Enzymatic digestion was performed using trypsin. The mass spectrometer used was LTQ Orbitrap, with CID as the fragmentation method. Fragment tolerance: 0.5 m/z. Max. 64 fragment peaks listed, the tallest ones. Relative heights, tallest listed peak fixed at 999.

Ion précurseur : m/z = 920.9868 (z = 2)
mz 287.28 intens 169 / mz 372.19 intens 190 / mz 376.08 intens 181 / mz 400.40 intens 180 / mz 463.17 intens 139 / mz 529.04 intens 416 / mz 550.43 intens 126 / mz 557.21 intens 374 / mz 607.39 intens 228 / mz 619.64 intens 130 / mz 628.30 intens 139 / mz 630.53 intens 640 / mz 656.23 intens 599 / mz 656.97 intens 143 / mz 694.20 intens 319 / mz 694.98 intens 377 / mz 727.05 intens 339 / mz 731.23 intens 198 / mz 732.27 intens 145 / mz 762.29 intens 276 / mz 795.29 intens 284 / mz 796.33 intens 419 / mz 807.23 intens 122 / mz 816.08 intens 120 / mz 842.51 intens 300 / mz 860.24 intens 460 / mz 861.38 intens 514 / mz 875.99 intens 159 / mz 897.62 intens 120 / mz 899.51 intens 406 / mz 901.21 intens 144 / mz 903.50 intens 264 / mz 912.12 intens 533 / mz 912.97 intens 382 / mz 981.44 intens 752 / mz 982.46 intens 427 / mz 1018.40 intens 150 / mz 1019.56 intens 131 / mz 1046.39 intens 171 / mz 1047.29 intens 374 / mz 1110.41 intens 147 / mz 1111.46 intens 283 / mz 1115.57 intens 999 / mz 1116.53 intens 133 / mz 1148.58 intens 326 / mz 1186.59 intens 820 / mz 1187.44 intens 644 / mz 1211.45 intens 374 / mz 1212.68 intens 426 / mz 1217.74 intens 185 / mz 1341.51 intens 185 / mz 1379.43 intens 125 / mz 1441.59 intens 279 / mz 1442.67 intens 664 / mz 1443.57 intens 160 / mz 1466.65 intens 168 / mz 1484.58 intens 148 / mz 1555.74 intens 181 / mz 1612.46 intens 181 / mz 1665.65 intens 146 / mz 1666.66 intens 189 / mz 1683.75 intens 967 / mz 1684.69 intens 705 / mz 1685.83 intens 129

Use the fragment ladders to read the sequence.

The neutral mass of the precursor (m/z 920.9868, 2+) is 1839.959 Da.

y series, reading in from the C-terminus, initial value water plus a proton (19.018):
y1 376.08: +357.06 = K(+229.16)
y2 463.17: +87.09 = S
y3 550.43: +87.26 = S
y4 607.39: +56.96 = G
y5 694.20: +86.81 = S
y6 795.29: +101.09 = T
y7 981.44: +186.15 = W
y8 1110.41: +128.97 = E
y9 1211.45: +101.04 = T
y11 1441.59: +230.14 = possibly D + D, or E + T, or M + V
How far from the last y ion to MH+? 399.38 = possibly A + V, or G + L/I, after taking off the terminal +229.16

Stepping through the b ions from the N-terminus, beginning from a proton (1.007):
b1 287.28: +286.27 = G with the terminal +229.16
b 731.23: +443.95 = possibly K(+229.16) + S
b 860.24: +129.01 = E
b 1046.39: +186.15 = W

Across the two ladders, b 287.28 to the complement of y 1441.59: 113.10 = L/I

What the steps support is [TMT6plex]-GL{230.14}TEWTSGSSK[TMT6plex]; they leave the rest open. Mass does not tell L from I, so L stands for either.

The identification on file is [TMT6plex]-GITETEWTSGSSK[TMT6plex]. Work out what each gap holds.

230.14 = TE (calculated 230.090)
The peptide's calculated mass is 1839.962 Da.

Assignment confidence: firm
Assigned peaks: y7 at 981.44; precursor-H2O++ at 912.12; b6 at 860.24; y7 iso1 at 982.46; y9 at 1211.45; y5 at 694.20; y6 at 795.29; y11 at 1441.59; y4 at 607.39; b5 at 731.23; a2 at 372.19; y1 at 376.08; b7 at 1046.39; b1 at 287.28; a7 at 1018.40; y8 at 1110.41; y2 at 463.17; y3 at 550.43